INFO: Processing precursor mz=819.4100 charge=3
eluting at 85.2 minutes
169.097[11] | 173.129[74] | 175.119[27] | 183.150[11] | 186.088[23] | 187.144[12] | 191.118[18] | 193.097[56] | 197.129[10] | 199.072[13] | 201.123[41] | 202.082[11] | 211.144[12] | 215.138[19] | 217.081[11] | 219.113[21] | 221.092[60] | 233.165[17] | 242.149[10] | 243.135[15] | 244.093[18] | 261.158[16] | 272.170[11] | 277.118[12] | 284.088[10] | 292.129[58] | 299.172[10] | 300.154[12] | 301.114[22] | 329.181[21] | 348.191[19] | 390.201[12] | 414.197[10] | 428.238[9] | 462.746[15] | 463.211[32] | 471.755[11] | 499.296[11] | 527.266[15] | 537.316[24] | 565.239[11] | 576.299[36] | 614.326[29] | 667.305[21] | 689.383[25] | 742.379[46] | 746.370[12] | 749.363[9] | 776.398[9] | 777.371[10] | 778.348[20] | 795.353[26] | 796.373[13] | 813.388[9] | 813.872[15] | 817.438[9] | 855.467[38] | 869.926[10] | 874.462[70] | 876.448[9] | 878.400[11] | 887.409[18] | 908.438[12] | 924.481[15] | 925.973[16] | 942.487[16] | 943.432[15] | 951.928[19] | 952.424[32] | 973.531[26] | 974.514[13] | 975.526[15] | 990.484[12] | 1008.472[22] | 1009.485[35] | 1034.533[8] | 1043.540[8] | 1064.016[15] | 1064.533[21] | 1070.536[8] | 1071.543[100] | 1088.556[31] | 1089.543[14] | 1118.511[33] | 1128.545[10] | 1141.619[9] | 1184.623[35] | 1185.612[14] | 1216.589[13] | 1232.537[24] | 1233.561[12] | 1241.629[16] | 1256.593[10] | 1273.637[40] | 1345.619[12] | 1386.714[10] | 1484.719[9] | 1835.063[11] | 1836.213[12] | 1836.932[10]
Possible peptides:
1. SLQFELIAAHLNPSDTEEWVR isolated at M+1 0.75
2. SLQ[Deamidated]FELIAAHLNPSDTEEWVR 0.05
Precursor neutral mass: 2455.208 Da (M+1 peak)
Annotation under the best match:
a2	173.129
y1	175.119
b2	201.123
b3	329.181
y13^2+	777.371
y16^2+	925.973
b9	973.531
y17^2+	990.484
y18^2+	1064.016
y9	1118.511
y10	1232.537
y11	1345.619

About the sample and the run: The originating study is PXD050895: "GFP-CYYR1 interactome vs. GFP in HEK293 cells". The sample under study is from Homo sapiens. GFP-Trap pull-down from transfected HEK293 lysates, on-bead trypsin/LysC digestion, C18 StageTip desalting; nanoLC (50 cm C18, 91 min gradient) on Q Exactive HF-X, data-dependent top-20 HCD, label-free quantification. Sample details: strain: HEK293; material: cell lysate; extract: GFP-Trap affinity pull-down. Digestion enzyme: trypsin. Instrument: Q Exactive HF-X; fragmentation: HCD.